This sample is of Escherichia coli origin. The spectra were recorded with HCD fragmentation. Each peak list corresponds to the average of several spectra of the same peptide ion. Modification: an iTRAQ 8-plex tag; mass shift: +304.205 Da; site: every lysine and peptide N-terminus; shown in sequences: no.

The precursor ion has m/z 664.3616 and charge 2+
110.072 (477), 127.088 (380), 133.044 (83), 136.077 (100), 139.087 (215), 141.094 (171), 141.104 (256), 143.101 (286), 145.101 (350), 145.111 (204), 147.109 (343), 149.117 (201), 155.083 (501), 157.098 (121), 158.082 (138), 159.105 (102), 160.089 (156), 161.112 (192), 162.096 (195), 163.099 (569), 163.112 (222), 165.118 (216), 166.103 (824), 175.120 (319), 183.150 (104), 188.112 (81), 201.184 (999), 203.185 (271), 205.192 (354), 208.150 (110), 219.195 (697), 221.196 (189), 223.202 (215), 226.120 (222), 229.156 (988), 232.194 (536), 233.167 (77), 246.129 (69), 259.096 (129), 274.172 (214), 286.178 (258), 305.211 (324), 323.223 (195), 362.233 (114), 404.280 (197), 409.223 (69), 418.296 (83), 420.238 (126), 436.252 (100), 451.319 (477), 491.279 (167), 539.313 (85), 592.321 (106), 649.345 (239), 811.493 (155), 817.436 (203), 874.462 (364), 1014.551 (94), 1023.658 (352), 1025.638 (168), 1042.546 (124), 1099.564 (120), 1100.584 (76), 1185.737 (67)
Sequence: GETGPAGPAGPI (very strong, 99%)
Chemical formula: C51[13C]7H94N15[15N]O19 | Monoisotopic mass: 1326.7086 Da | Cleavages seen: 8 of 11 | Stretches of unproven order: P5-A6, P8-A9, P11-I12
Annotation: {"229.156": "y2", "286.178": "y3", "305.211": "whole tag", "362.233": "b1", "491.279": "b2", "592.321": "b3", "649.345": "b4", "817.436": "b6", "874.462": "b7", "1014.551": "a9", "1042.546": "b9", "1099.564": "b10", "1100.584": "b10 isotope"}